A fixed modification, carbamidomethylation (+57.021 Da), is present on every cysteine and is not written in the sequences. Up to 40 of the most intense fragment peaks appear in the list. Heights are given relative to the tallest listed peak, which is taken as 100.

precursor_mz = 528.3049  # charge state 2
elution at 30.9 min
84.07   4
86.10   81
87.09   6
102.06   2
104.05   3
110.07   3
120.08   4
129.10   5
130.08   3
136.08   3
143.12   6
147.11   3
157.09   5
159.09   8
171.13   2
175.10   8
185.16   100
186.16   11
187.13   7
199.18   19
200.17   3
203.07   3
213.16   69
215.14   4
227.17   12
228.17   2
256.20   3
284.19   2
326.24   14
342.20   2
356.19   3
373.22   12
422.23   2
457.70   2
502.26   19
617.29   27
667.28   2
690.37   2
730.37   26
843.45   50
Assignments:
m/z 185.16: a2
m/z 86.10: imm L/I
m/z 213.16: b2
m/z 843.45: y7
m/z 617.29: y5
m/z 730.37: y6
m/z 502.26: y4
m/z 326.24: b3
m/z 373.22: y3
m/z 356.19: y3-NH3
m/z 422.23: y7++
m/z 102.06: imm E
m/z 342.20: int(LLD)
Hits:
- VILLDEPTR	confident
PTMs: none
Chemical formula: C47H82N12O15
Precursor error: -6.6 ppm
Intensity explained: 75%
Bond coverage: 5 of 8
Precursor neutral mass: 1054.595 Da
Residues the ladder does not order: V1-I2, P7-R9

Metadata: Sample origin: Escherichia coli. Sample conditions: material: cells; extract: insoluble protein aggregates (detergent-washed pellet). The peptides come from proteins digested with trypsin. Instrument for these spectra: Q Exactive HF.